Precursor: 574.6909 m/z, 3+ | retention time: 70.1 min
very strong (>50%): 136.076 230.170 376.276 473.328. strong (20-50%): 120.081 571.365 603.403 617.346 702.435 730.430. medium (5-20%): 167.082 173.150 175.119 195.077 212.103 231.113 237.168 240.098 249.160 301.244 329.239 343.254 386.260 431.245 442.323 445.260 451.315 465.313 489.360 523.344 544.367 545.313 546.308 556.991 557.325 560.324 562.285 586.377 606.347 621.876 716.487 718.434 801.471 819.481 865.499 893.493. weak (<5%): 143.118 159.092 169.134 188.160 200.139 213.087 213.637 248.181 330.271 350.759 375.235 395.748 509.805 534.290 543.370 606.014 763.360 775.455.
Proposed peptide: K[TMT6plex]SDGIYIINLK[TMT6plex], fairly confident, 95%
Monoisotopic mass: 1721.0493 Da | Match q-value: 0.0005 | Protein match: Small ribosomal subunit protein uS2 (Rpsa, P14206)
Explained peaks:
- 230.170: intact tag
- 376.276: y_1
- 136.076: imm Y
- 730.430: b_5
- 617.346: b_4
- 603.403: y_3
- 702.435: a_5
- 893.493: b_6
- 489.360: y_2
- 560.324: b_3
- 716.487: y_4
- 865.499: a_6
- 586.377: y_3-NH3
- 330.271: a_1

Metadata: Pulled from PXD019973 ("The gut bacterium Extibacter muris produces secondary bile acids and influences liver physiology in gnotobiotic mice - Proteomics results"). The biological source of the sample is Mus musculus. Digested with trypsin. Spectra from Q Exactive HF.